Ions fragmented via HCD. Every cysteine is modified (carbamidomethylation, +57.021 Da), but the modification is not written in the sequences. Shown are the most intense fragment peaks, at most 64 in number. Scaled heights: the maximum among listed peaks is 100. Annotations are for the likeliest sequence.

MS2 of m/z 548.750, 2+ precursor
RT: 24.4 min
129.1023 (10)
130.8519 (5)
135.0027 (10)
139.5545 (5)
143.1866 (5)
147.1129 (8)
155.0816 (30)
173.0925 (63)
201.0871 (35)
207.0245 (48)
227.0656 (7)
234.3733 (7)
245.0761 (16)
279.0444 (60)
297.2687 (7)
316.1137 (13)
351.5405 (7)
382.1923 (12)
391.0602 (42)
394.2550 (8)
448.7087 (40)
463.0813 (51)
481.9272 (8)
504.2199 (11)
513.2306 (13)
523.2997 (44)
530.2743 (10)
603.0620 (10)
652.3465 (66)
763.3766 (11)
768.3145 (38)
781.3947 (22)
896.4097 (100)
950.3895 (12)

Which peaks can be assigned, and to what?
[(147.1129, "y_1 +K"), (523.2997, "y_4 +GYR"), (652.3465, "y_5 +E"), (896.4097, "y_7 +DE"), (448.7087, "y_7++"), (513.2306, "y_8++ +E"), (201.0871, "b_2 +AE"), (316.1137, "b_3 +D"), (950.3895, "b_8"), (129.1023, "y_1-H2O"), (763.3766, "y_6-H2O"), (382.1923, "y_6-H2O++"), (504.2199, "y_8-H2O++"), (173.0925, "a_2"), (227.0656, "ED-H2O internal"), (245.0761, "ED internal")]

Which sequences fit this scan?
AEDEEGYRK (99%)

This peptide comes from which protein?
SWI/SNF-related matrix-associated actin-dependent regulator of chromatin subfamily A member 2 (SMARCA2, P51531), residues 508 to 516; it is shared, with other genes numbering 1.